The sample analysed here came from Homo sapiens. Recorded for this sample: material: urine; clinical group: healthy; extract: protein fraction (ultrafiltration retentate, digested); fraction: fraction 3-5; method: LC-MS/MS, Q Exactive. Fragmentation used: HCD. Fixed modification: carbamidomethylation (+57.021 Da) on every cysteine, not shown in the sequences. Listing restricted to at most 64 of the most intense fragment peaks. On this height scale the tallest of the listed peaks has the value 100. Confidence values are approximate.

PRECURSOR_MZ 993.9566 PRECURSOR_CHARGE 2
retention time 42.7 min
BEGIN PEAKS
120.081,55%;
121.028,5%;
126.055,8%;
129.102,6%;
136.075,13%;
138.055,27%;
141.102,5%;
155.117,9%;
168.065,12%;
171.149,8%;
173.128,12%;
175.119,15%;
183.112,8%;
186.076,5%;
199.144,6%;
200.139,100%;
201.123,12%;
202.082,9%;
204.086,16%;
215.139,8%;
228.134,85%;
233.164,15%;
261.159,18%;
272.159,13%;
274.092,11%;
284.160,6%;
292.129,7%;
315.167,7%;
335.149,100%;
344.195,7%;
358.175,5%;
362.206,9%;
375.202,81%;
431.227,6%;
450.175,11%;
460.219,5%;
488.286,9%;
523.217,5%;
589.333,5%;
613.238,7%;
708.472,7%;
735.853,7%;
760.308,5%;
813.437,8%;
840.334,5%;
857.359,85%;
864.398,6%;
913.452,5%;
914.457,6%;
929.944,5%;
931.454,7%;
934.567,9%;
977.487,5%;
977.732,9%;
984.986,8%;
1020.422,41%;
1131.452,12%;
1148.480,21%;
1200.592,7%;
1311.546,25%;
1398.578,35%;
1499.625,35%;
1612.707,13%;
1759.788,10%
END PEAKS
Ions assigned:
y2	335.149
a2	200.139
b2	228.134
y6	857.359
b3	375.202
imm(F)	120.081
y7	1020.422
y11	1499.625
y10	1398.578
y9	1311.546
y8	1148.480
internal-IF	261.159
y1	175.119
internal-IF-28	233.164
y12	1612.707
imm(Y)	136.075
y8-17	1131.452
y3	450.175
y13	1759.788
b4	488.286
internal-FLT	362.206
internal-LT	215.139
internal-FLT-18	344.195
internal-YQ	292.129
y4	613.238
b5	589.333
internal-PFYD	523.217
b3-17	358.175
y5	760.308
y6-17	840.334
Possible sequences: {"NIFLTSYQYPFYDCR": "very strong"}
Precursor mass error: +0.2 ppm
Matched intensity: 75%
Cleavages seen: 13 of 14
Protein match: Plexin-B2 (PLXNB2, O15031)
Location: 602-616
Taxon: Homo sapiens